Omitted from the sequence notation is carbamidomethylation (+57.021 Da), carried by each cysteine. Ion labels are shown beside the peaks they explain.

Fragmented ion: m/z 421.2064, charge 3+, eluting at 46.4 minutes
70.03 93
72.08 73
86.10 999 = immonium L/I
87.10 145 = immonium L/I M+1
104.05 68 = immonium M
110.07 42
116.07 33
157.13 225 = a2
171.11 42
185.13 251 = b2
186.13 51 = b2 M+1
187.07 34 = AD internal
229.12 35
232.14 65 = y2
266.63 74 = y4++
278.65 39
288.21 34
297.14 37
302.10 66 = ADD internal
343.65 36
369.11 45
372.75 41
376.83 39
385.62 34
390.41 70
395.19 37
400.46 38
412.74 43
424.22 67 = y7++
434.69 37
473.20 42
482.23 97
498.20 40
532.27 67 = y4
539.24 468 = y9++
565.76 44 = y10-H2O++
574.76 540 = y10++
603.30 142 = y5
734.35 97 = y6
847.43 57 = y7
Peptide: LADDLMAHYGR
Confidence: 0.99
Modified residues: none
Formula: C54H84N16O17S
Mass error: +4.2 ppm
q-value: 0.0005
Protein: Electron transfer flavoprotein (fixC, I3R4M1)
Protein positions: 414-424
Taxon: Haloferax mediterranei

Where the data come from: The sample originates from Haloferax mediterranei ATCC 33500. Sample conditions: strain: R-4 (ATCC 33500); material: membrane fraction (detergent micelles); genotype: wild type; treatment: anaerobic with 50 mM nitrate (denitrifying); time: 6 days anaerobic incubation; medium: 20% salt water with 0.5% yeast extract; extract: Triton X-100 solubilised membrane proteins; method: reversed-phase peptide LC, positive ESI QTOF, Auto MS/MS. Digestion: trypsin. Ions fragmented via CID.